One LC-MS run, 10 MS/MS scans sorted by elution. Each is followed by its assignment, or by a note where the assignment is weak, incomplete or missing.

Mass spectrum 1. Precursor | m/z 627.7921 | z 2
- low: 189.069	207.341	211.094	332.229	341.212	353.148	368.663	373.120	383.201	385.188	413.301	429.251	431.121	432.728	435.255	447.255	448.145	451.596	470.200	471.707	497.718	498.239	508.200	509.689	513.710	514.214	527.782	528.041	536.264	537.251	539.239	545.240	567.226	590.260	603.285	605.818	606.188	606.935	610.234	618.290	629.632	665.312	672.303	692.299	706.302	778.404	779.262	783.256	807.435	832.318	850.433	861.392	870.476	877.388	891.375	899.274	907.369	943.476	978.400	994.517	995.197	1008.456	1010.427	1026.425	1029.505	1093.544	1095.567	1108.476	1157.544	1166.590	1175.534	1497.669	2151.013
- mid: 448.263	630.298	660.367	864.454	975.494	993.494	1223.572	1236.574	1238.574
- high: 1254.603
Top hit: C(cam)TEGFNVDK(cam)K
Chance of being right: 0.40
Next best: other (0.60)
Identified fragments: 975.494 [y8-H2O], 993.494 [y8], 864.454 [y7], 660.367 [y5], 1108.476 [b9], 332.229 [y2], 807.435 [y6], 447.255 [y3], 432.728 [y7++], 448.145 [b4], 373.120 [b3-H2O]

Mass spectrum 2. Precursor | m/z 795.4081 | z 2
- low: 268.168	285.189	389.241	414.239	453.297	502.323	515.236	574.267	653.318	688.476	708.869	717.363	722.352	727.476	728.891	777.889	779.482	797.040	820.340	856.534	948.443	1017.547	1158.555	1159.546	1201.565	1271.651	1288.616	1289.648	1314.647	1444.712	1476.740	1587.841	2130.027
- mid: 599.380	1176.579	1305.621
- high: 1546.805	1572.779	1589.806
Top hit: (carb)-LKEC(cam)C(cam)EKPLLEK
Chance of being right: 0.85
Next best: other (0.15)
Chemical formula: C67H116N18O22S2
Calculated monoisotopic mass: 1588.7953 Da
Matched intensity: 56%
From protein: Albumin (ALB, P02768)
Residues: 299-310
Identified fragments: 1589.806 [precursor], 1176.579 [y9], 1305.621 [y10], 599.380 [y5], 1288.616 [y10-NH3], 653.318 [y10++], 285.189 [b2], 727.476 [y6], 717.363 [y11++], 414.239 [b3], 1159.546 [y9-NH3], 722.352 [b11++], 268.168 [b2-NH3], 1158.555 [y9-H2O], 574.267 [b4], 1314.647 [b10], 389.241 [y3], 1201.565 [b9], 502.323 [y4]

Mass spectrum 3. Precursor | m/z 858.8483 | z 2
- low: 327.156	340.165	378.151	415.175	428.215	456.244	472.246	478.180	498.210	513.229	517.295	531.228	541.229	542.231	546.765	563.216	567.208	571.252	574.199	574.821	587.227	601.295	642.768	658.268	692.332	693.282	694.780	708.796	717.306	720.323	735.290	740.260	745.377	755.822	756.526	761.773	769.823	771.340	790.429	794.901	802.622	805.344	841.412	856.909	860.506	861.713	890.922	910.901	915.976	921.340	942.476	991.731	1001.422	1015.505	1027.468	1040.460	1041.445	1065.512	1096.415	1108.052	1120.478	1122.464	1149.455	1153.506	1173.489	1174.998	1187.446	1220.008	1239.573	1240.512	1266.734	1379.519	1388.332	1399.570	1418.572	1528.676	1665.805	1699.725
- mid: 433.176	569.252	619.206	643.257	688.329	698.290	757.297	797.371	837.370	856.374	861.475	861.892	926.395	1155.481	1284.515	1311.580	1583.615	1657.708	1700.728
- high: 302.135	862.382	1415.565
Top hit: SHC(cam)IAEVENDEMPAD
Chance of being right: 0.99
Next best: none found
Chemical formula: C68H105N19O29S2
Calculated monoisotopic mass: 1715.6767 Da
Matched intensity: 41%
From protein: Albumin (ALB, P02768)
Residues: 311-325
Specificity: one end was not made by the enzyme
Identified fragments: 1415.565 [b12], 302.135 [y3], 1284.515 [b11], 797.371 [b7], 569.252 [b5], 1155.481 [b10], 698.290 [b6], 433.176 [y4], 926.395 [b8], 1583.615 [b14], 1040.460 [b9], 642.768 [b11++], 498.210 [b4]

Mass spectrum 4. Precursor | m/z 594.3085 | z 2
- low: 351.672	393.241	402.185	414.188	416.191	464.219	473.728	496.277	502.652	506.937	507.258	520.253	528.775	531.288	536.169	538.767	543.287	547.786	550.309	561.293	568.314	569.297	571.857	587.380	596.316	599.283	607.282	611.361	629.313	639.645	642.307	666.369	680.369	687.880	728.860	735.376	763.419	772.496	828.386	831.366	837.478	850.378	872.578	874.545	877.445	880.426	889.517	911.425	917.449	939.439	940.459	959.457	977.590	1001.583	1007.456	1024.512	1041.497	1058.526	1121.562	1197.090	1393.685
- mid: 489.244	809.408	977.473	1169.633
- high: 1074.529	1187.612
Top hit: LPPSREEMTK
Chance of being right: 0.99
Next best: none found
Chemical formula: C50H86N14O17S
Calculated monoisotopic mass: 1186.6016 Da
Matched intensity: 71%
Specificity: one end was not made by the enzyme
Identified fragments: 1187.612 [precursor], 1074.529 [y9], 977.473 [y8], 809.408 [b7], 489.244 [y8++], 959.457 [y8-H2O], 599.283 [PSREE internal], 680.369 [b6], 880.426 [y7], 940.459 [b8], 1041.497 [b9]

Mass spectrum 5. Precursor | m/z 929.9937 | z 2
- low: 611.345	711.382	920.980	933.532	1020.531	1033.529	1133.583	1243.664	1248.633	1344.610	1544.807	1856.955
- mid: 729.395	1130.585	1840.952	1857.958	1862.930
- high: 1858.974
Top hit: WKEATIPGHLN(deam)SYTIK
Chance of being right: 0.90
Next best: none found
Chemical formula: C86H131N21O25
Calculated monoisotopic mass: 1857.9625 Da
Matched intensity: 73%
From protein: Fibronectin (FN1, P02751)
Residues: 654-669
Identified fragments: 1858.974 [precursor], 1130.585 [y10], 729.395 [b6], 711.382 [b6-H2O], 611.345 [y5], 1248.633 [b11], 1243.664 [y11], 1033.529 [y9], 920.980 [precursor-H2O++], 1020.531 [b9], 1544.807 [y14]

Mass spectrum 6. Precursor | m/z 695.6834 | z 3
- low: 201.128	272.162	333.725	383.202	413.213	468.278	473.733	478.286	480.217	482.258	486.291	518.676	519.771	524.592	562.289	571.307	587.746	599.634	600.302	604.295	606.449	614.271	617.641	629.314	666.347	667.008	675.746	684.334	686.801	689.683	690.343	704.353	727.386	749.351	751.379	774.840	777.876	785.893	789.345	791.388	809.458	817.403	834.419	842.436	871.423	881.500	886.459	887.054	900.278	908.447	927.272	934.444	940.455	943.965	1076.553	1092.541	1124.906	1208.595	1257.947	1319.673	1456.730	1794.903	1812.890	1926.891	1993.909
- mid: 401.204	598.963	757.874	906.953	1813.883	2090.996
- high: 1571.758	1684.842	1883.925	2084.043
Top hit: SLAELGGHLDQ(deam)QVEEFRR
Chance of being right: 0.55
Next best: SLAELGGHLDQQVEEFRR selected as M+1 (0.25); SLAELGGHLDQQ(deam)VEEFRR (0.10)
From protein: Apolipoprotein A-IV (APOA4, P06727)
Residues: 288-305
Identified fragments under the best match: 1571.758 [y13], 1684.842 [y14], 1813.883 [y15], 757.874 [y12++], 401.204 [b4], 1092.541 [y8], 272.162 [b3], 383.202 [b8++], 473.733 [y7-NH3++], 934.444 [y16-NH3++], 604.295 [y9++], 478.286 [y3], 482.258 [y7++], 689.683 [precursor-H2O+++], 834.419 [y14-NH3++], 777.876 [y13-NH3++], 571.307 [b6], 749.351 [y12-NH3++]

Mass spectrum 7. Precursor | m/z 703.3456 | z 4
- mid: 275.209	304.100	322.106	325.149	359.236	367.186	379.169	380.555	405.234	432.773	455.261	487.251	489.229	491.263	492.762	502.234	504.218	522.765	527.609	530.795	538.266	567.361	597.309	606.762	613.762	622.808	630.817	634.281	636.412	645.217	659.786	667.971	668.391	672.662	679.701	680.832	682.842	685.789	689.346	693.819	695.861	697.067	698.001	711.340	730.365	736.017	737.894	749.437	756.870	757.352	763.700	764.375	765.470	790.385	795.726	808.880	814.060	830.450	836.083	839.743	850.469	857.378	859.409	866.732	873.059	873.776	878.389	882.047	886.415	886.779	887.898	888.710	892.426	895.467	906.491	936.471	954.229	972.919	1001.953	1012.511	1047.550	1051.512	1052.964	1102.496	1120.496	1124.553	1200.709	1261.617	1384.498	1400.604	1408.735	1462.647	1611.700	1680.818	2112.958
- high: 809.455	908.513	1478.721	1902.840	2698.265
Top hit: LVRPEVDVM(diox)C(cam)TAFHDNEETFLKK
Chance of being right: 0.35
Next best: other (0.65)
Identified fragments: 809.455 [b7], 908.513 [b8], 1902.840 [y15], 1478.721 [y12], 636.412 [y5], 866.732 [y21+++], 630.817 [y10++], 667.971 [y16+++], 405.234 [b7++], 275.209 [y2], 693.819 [b12-NH3++], 790.385 [y13++]

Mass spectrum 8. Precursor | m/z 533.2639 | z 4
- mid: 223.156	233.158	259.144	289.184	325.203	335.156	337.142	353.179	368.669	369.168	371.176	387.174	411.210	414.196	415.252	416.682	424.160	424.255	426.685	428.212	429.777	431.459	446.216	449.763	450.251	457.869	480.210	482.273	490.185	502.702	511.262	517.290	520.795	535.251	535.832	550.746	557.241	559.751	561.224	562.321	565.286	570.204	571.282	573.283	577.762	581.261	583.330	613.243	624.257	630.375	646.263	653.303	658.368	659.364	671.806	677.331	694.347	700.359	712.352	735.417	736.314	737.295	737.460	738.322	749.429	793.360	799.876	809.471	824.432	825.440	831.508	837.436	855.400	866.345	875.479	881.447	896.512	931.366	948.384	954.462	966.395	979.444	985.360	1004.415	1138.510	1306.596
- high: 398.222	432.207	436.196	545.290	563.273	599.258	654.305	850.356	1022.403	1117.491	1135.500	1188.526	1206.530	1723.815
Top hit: unidentified

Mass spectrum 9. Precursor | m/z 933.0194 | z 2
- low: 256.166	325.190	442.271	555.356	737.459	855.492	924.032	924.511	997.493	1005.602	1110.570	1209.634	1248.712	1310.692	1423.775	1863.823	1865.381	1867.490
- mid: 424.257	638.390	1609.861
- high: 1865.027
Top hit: (cam)-VVSVLTVLHQDWLNGK
Chance of being right: 0.70
Next best: other (0.30)
Identified fragments: 1865.027 [precursor], 1609.861 [y14], 424.257 [b4-H2O], 638.390 [b6-H2O], 1110.570 [y9], 997.493 [y8], 1423.775 [y12], 924.511 [precursor-NH3++], 737.459 [b7-H2O], 442.271 [b4], 325.190 [b3-H2O], 1209.634 [y10], 1005.602 [b9], 555.356 [b5], 1310.692 [y11], 256.166 [b2], 1248.712 [b11]

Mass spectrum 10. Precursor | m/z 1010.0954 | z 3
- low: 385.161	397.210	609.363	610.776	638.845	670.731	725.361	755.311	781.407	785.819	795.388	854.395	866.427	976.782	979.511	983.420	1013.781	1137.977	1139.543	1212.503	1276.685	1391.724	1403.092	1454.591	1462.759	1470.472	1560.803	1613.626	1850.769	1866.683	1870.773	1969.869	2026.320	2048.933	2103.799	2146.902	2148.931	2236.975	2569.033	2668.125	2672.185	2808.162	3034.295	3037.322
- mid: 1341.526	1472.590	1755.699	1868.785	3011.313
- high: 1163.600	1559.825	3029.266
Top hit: SHC(cam)IAEVENDEM(ox)PADLPSLAADFVESK and a calcium ion in place of two protons (+37.947 Da), position not fixed by the fragments
Chance of being right: 0.35
Next best: other (0.65)
Identified fragments: 1163.600 [y11], 1559.825 [y15], 795.388 [y7], 866.427 [y8], 397.210 [PADL internal], 638.845 [y12++], 1276.685 [y12], 1391.724 [y13], 1462.759 [y14], 979.511 [y9]

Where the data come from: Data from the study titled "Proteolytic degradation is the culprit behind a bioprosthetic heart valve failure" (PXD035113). Organism of origin: Homo sapiens. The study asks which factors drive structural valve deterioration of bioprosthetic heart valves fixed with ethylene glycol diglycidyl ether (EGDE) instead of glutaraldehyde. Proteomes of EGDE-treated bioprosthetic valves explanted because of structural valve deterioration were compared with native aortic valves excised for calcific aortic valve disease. Enzymatic digestion was performed using trypsin. Instrument used: maXis.